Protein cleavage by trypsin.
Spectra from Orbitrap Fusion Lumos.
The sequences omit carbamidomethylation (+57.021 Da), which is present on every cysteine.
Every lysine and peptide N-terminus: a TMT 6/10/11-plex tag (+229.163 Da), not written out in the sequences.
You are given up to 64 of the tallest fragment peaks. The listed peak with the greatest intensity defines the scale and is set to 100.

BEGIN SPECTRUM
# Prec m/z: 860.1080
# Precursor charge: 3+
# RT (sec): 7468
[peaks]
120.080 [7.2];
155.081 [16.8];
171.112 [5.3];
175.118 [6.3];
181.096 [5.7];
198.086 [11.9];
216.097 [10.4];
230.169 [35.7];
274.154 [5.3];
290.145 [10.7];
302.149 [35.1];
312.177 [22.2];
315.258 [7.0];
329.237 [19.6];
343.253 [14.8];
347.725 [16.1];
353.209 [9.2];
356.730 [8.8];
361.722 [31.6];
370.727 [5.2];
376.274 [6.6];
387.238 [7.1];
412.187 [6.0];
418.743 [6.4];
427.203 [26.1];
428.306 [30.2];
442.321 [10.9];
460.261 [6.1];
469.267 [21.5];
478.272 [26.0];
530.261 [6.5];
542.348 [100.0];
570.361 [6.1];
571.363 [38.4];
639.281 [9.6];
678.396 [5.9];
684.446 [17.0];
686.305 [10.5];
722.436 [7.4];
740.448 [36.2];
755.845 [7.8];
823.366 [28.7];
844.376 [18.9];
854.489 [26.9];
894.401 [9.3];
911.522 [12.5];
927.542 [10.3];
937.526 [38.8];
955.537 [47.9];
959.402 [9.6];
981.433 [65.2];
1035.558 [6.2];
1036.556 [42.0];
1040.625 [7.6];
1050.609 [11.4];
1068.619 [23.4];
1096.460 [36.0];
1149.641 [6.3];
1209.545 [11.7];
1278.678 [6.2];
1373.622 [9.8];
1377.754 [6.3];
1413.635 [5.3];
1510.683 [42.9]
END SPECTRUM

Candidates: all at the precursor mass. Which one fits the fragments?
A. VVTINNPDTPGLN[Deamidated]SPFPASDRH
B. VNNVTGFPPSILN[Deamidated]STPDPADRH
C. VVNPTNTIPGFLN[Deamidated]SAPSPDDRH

Choose C, VVNPTNTIPGFLN[Deamidated]SAPSPDDRH. A count of matched b and y ions gives 4 for A, 3 for B and 19 for C.

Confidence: high, 99%
Marked peaks: 542.348 [b3] | 981.433 [y9] | 955.537 [b7] | 1510.683 [y14] | 937.526 [b7-H2O] | 740.448 [b5] | 1096.460 [y10] | 230.169 [intact tag] | 302.149 [internal PGF] | 428.306 [b2] | 823.366 [y7] | 854.489 [b6] | 427.203 [y3] | 1068.619 [b8] | 312.177 [y2] | 329.237 [b1] | 155.081 [internal PG] | 198.086 [internal TN-H2O] | 1209.545 [y11] | 1050.609 [b8-H2O] | 216.097 [internal TN] | 927.542 [a7] | 639.281 [y5] | 894.401 [y8] | 755.845 [y14++] | 1040.625 [a8] | 722.436 [b5-H2O] | 120.080 [immonium F] | 530.261 [internal PGFLN[Deamidated]] | 412.187 [y7++] | 1413.635 [y13]